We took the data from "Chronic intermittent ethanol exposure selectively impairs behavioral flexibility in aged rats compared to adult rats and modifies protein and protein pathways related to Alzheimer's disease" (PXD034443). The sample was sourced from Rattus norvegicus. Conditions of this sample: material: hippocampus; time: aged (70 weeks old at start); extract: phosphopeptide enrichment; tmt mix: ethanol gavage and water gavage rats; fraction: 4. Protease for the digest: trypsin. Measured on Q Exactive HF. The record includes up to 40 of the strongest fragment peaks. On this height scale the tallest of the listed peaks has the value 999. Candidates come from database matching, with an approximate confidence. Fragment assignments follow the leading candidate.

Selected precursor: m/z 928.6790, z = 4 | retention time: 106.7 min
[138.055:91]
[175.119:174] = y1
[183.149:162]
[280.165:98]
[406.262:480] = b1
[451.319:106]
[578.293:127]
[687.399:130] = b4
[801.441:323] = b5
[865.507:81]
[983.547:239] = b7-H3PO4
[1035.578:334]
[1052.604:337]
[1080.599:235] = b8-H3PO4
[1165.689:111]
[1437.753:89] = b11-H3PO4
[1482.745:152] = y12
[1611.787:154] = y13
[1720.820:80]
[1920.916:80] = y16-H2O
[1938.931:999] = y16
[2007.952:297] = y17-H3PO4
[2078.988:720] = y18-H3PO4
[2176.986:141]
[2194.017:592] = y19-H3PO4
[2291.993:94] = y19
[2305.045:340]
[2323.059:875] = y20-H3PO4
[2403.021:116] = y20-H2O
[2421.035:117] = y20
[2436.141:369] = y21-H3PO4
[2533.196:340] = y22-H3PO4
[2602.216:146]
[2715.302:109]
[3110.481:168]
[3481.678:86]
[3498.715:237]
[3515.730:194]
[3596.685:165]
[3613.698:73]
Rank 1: [+304.2071]-TPPSNLS[+79.9663]PIEDAS[+79.9663]PTEELRQAAEMEELHR [probable]
Chemical formula: C144[13C]7H246N40[15N]2O60P2S; Calculated mass: 3710.6861 Da; Backbone bonds with an ion: 9 of 28; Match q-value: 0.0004